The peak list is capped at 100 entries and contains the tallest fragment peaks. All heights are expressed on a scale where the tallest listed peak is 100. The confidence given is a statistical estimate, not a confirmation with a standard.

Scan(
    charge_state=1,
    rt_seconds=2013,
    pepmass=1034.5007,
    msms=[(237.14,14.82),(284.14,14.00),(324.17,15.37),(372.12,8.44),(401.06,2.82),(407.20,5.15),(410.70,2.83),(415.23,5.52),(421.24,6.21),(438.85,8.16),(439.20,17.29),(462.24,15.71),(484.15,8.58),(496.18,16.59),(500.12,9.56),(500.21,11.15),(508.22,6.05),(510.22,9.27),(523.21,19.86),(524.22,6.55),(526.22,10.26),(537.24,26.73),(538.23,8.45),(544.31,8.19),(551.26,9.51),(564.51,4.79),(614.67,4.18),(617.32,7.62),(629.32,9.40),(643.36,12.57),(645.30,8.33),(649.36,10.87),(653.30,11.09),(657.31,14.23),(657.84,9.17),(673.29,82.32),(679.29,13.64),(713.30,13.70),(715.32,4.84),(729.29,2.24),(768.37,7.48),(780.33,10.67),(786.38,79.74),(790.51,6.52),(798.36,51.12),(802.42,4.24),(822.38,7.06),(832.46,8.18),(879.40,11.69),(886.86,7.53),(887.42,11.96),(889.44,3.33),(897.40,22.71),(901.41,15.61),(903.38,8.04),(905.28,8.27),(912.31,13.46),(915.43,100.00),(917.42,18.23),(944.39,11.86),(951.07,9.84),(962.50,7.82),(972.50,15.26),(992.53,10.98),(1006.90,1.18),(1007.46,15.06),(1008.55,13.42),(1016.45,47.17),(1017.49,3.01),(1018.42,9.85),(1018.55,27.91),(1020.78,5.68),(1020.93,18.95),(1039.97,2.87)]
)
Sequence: HVSDSFLET
How sure: secure
Modified residues: none; Chemical formula: C45H67N11O17; Calculated monoisotopic mass: 1033.4716 Da; Precursor mass error: +21.1 ppm; Explained intensity: 46%; Bond coverage: 8 of 8; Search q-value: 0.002; Taxon: Homo sapiens
Fragment matches: 798.36 = y7 | 897.40 = y8 | 237.14 = b2 | 324.17 = b3 | 439.20 = b4 | 526.22 = b5 | 673.29 = b6 | 786.38 = b7 | 915.43 = b8 | 780.33 = y7-H2O | 879.40 = y8-H2O | 508.22 = b5-H2O | 768.37 = b7-H2O | 645.30 = a6 | 887.42 = a8 | 1016.45 = p-H2O

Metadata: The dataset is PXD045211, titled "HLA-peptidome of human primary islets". This sample is of Homo sapiens origin. Conditions of this sample: material: pancreatic islets; clinical group: non-diabetic donor; treatment: none (untreated); extract: HLA class I-bound peptides (W6/32 immunoprecipitation). There was no protease digestion in this experiment. Instrument of acquisition: timsTOF SCP.